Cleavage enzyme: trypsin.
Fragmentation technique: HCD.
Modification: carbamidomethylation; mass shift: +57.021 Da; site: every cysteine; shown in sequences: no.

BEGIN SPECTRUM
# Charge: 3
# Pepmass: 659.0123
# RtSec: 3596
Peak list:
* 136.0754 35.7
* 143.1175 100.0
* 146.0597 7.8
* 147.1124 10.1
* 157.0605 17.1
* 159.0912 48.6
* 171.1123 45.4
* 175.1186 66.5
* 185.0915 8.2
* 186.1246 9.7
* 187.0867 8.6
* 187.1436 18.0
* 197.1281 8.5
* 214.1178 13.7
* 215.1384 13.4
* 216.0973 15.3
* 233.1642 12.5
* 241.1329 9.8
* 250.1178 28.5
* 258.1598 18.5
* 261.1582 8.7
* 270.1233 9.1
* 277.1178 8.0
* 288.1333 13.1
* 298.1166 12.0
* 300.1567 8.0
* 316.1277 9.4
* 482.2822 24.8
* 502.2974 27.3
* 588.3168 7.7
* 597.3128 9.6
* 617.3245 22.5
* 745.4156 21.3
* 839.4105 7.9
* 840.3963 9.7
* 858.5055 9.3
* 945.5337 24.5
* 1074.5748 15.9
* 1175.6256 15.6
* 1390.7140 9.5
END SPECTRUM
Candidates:
1) GLEWVNTTESLKDVIDR, probability 99%
PTMs: none; Chemical formula: C86H139N23O30; Residues whose order the peaks leave open: G1-L2, W4-V5, N6-T7, V14-D16
Fragment annotation:
143.1175 a2
175.1186 y1
159.0912 imm(W)
171.1123 b2
502.2974 y4
945.5337 y8
617.3245 y5
745.4156 y6
1074.5748 y9
1175.6256 y10
216.0973 internal NT
214.1178 internal VN
288.1333 internal EW-28
298.1166 internal EW-18
186.1246 internal VN-28
1390.7140 y12
316.1277 internal EW
858.5055 y7
300.1567 b3
588.3168 y10(2+)